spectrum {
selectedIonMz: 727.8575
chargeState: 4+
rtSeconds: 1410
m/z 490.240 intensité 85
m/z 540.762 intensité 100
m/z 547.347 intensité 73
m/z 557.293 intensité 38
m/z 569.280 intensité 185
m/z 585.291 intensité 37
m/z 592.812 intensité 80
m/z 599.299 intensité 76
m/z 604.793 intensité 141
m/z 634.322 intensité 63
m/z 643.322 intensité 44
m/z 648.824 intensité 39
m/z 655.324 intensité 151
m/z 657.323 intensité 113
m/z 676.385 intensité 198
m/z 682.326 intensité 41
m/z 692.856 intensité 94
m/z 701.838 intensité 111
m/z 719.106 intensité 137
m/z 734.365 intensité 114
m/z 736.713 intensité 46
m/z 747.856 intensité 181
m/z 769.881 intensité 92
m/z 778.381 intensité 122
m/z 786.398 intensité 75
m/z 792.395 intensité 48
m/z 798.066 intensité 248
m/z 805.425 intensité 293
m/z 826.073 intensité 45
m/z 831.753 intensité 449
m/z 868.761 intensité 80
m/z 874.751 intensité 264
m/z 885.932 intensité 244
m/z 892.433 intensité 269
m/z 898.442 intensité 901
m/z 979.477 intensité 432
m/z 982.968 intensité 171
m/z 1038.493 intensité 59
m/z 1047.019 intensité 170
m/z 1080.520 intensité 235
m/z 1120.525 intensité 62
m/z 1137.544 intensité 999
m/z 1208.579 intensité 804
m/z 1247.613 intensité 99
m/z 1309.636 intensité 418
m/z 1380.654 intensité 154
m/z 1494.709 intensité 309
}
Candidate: SQAETGEIKGHYLNATAGTC[Propionamide]EEMIKR
Estimated confidence: 45%
Alternative assignments: SQAETGEIKGHYLNATAGTC[Propionamide]EEMLKR 45%
These differ only by I and L, which have the same mass.
Observed mass: 2907.401 Da
Labelled peaks (best match): {"y(7)++": 490.240, "y(8)++": 540.762, "y(4)": 547.347, "y(9)++": 569.280, "y(10)++": 604.793, "y(11)++": 655.324, "y(5)": 676.385, "y(12)-NH3++": 682.326, "y(13)++": 747.856, "y(21)+++": 798.066, "y(6)": 805.425, "y(22)+++": 831.753, "y(23)+++": 874.751, "y(15)++": 885.932, "y(24)+++": 898.442, "y(7)": 979.477, "y(17)++": 982.968, "y(18)-NH3++": 1038.493, "y(18)++": 1047.019, "y(8)": 1080.520, "b(11)-H2O": 1120.525, "y(9)": 1137.544, "y(10)": 1208.579, "y(11)": 1309.636, "y(12)": 1380.654, "y(13)": 1494.709}

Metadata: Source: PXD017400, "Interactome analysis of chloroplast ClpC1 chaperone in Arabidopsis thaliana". The analysed material came from Arabidopsis thaliana. Experimental condition: material: rosette leaf, StrepTactin affinity eluate. Proteins were proteolysed with trypsin. Instrument = Q Exactive.